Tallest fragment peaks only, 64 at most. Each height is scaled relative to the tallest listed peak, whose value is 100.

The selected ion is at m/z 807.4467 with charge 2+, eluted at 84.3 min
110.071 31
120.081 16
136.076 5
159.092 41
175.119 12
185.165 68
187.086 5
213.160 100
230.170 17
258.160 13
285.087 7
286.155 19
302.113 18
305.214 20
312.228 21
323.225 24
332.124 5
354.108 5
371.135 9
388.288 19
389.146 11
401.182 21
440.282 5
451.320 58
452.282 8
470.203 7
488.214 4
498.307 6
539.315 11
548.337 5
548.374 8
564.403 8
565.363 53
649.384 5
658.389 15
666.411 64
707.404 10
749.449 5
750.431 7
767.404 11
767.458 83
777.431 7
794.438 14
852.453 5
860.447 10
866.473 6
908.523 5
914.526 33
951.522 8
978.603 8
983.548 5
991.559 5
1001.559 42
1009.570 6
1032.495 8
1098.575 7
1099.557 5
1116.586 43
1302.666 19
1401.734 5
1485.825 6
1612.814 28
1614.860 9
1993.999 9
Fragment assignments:
451.320 y1 +K(+304.21)
565.363 y2 +N
666.411 y3 +T
767.458 y4 +T
914.526 y5 +F
1001.559 y6 +S
1116.586 y7 +D
1302.666 y8 +W
1401.734 y9 +V
213.160 b2 +VI
312.228 b3 +V
498.307 b4 +W
548.337 y2-NH3
649.384 y3-NH3
749.449 y4-H2O
750.431 y4-NH3
983.548 y6-H2O
1098.575 y7-H2O
1099.557 y7-NH3
185.165 a2
258.160 internal VW-CO
286.155 internal VW
302.113 internal WD
371.135 internal WDS-H2O
389.146 internal WDS
401.182 internal VWD
488.214 internal VWDS
120.081 immonium F
159.092 immonium W
305.214 tag ion
Putative peptide: VIVWDSFTTNK(+304.21) - near certain
Modifications: a TMTpro tag on K11
Chemical formula: C69[13C]7H117N15[15N]2O21
Theoretical neutral mass: 1612.8785 Da
Cleavages seen: 9 of 10
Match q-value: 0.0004
Protein match: Guanine nucleotide-binding protein subunit beta-5 (Gnb5, P62882)
Location: 87-97
Order taken from the database: V1-I2

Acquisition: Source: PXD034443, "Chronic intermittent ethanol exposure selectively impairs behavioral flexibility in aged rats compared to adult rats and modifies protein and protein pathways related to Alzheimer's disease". Organism(s): Rattus norvegicus. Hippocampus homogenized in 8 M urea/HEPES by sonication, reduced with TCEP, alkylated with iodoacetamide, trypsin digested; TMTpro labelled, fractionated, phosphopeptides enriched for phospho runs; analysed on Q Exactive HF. Recorded for this sample: material: hippocampus; time: young adult (8 weeks old at start); tmt mix: ethanol gavage and water gavage rats; fraction: 8. Cleaved with trypsin. Instrument: Q Exactive HF.